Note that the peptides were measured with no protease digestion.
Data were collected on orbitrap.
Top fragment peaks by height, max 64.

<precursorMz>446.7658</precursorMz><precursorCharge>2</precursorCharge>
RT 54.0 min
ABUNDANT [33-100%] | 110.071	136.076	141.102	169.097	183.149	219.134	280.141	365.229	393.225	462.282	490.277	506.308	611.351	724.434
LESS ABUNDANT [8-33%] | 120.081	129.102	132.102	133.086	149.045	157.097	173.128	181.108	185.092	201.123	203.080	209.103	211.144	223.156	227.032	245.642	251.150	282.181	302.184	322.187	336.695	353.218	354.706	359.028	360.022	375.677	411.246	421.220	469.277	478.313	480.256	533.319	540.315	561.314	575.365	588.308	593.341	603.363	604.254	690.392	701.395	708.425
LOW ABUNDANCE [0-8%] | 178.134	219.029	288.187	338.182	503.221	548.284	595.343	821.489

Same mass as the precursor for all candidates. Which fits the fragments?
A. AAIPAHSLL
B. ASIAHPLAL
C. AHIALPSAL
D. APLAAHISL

D, peptide APLAAHISL. Number of matched b and y ions: 7 for A, 5 for B, 10 for C and 12 for D.

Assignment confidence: very strong
Fragment assignments:
- immonium H, 110.071
- y1, 132.102
- a2, 141.102
- b2, 169.097
- y2-H2O, 201.123
- y2, 219.134
- internal AAH, 280.141
- b3, 282.181
- internal AHI, 322.187
- internal HIS, 338.182
- b4, 353.218
- internal LAAH, 393.225
- y8++, 411.246
- y4, 469.277
- internal PLAAH, 490.277
- a6, 533.319
- y5, 540.315
- b6, 561.314
- y6-H2O, 593.341
- internal PLAAHI, 603.363
- y6, 611.351
- y7, 724.434
- y8, 821.489